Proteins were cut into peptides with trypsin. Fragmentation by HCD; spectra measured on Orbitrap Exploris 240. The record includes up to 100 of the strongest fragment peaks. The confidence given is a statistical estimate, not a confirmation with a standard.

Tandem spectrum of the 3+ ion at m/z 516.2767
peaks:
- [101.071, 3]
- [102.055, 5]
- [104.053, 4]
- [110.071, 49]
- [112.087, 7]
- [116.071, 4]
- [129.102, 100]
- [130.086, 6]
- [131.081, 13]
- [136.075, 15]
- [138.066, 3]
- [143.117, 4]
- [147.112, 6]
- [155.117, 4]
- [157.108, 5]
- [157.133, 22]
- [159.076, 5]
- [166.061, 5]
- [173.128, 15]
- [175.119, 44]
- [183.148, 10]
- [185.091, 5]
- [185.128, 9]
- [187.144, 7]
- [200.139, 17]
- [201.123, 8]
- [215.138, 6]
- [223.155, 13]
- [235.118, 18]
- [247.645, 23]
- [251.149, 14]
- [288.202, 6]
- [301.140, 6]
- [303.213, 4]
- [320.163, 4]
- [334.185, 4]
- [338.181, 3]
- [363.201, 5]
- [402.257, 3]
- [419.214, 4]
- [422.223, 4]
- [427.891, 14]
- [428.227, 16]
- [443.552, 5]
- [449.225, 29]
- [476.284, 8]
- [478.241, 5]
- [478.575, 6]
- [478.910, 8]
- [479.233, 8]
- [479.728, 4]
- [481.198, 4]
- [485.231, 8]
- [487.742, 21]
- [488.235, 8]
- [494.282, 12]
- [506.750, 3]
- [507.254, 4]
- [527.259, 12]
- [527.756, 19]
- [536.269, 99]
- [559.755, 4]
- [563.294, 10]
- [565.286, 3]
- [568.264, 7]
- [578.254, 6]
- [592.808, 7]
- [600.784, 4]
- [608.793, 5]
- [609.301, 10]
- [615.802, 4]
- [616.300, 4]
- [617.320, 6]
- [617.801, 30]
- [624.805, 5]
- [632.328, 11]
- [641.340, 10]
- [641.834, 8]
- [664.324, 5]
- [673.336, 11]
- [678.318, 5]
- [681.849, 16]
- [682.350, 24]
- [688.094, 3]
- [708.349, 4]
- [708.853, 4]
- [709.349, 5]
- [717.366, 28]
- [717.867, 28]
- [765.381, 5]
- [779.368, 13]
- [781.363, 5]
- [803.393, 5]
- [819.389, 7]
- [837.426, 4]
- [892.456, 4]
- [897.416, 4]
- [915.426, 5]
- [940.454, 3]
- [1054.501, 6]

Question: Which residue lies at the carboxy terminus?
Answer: Arginine, i.e. R.

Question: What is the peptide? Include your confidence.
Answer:
1. IAKYPHVEDYRR (near certain, 99%)

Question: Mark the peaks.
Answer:
- 102.055: immonium E
- 110.071: immonium H
- 112.087: immonium R-NH3
- 136.075: immonium Y
- 157.108: y1-H2O
- 157.133: a2
- 175.119: y1
- 185.128: b2
- 200.139: AK internal
- 235.118: PH internal
- 247.645: y3++
- 334.185: PHV internal
- 363.201: AKY internal
- 419.214: y6++
- 476.284: b4
- 479.233: y7-NH3++
- 487.742: y7++
- 494.282: y3
- 527.259: y8-H2O++
- 527.756: y8-NH3++
- 536.269: y8++
- 578.254: PHVED internal
- 617.801: y9++
- 673.336: y10-NH3++
- 681.849: y10++
- 682.350: y10++ isotope
- 708.853: y11-NH3++
- 709.349: y11-NH3++ isotope
- 717.366: y11++
- 717.867: y11++ isotope
- 837.426: y6
- 1054.501: y8-NH3